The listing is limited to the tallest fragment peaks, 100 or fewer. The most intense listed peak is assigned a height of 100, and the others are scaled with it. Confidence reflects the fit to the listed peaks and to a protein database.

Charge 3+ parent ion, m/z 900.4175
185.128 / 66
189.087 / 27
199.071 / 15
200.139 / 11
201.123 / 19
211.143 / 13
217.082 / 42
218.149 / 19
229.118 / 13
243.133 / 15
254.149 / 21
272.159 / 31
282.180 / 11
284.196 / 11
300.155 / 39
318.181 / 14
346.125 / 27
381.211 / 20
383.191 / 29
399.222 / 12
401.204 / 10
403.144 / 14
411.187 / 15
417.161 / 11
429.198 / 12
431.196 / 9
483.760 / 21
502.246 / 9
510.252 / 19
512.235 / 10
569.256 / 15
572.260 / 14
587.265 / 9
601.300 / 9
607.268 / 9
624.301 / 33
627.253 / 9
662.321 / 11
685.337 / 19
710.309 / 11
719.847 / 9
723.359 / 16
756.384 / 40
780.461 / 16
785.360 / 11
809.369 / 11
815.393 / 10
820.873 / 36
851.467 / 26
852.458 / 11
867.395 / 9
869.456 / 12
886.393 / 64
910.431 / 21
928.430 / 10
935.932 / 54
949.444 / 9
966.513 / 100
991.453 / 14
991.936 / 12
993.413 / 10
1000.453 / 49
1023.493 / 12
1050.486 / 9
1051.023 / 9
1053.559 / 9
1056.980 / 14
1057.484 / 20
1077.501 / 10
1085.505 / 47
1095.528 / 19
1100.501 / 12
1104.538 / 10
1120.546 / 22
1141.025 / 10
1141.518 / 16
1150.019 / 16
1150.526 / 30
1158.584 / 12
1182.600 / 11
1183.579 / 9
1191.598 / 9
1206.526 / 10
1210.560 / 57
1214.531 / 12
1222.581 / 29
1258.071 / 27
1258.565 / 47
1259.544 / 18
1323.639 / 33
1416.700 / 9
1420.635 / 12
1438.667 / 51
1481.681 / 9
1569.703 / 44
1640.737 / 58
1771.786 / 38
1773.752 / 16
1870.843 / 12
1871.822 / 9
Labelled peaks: y2 +AK 218.15, y3 +Y 381.21, y4 +E 510.25, y5 +N 624.30, y6 +V 723.36, y7 +K 851.47, y9 +ED 1095.53, y10 +D 1210.56, y11 +I 1323.64, y11++ 662.32, y12 +D 1438.67, y12++ 719.85, y13 +M 1569.70, y13++ 785.36, y14 +A 1640.74, y14++ 820.87, y15 +M 1771.79, y15++ 886.39, y16 +V 1870.84, y16++ 935.93, y17++ +E 1000.45, y18++ +L 1056.98, y19++ +G 1085.51, y20++ +E 1150.02, y21++ +E 1214.53, y22++ +S 1258.07, b2 +AL 185.13, b3 +S 272.16, b4 +E 401.20, b6 +EG 587.27, y2-H2O 200.14, y2-NH3 201.12, y5-NH3 607.27, y8-NH3 949.44, y9-H2O 1077.50, y12-H2O 1420.64, y17-H2O++ 991.45, y17-NH3++ 991.94, y20-H2O++ 1141.03, y20-NH3++ 1141.52, b3-H2O 254.15, b4-H2O 383.19, b5-H2O 512.24, b6-H2O 569.26, internal-SE-CO 189.09, internal-SE-H2O 199.07, internal-SE 217.08, internal-EV 229.12, internal-LE 243.13, internal-EGL 300.16, internal-SEE 346.13, internal-GLEV 399.22, internal-SEEG 403.14, internal-EEGL 429.20, internal-EVMA 431.20, y18++ M+1 1057.48, y20++ M+1 1150.53, y22++ M+1 1258.57
Candidate peptides:
#1 ALSEEGLEVMAMDIDEDKVNEYAK	99%
Modified residues: none; Theoretical neutral mass: 2698.2354 Da; Protein's organism: Bacillus atrophaeus; Precursor neutral mass: 2698.231 Da; Residues whose order the peaks leave open: A1-L2, E16-D17, A23-K24

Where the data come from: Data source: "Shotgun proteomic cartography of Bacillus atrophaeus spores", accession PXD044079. The sample was taken from Bacillus atrophaeus ATCC 9372. Enzyme used for proteolysis: trypsin. Source instrument: Q Exactive HF.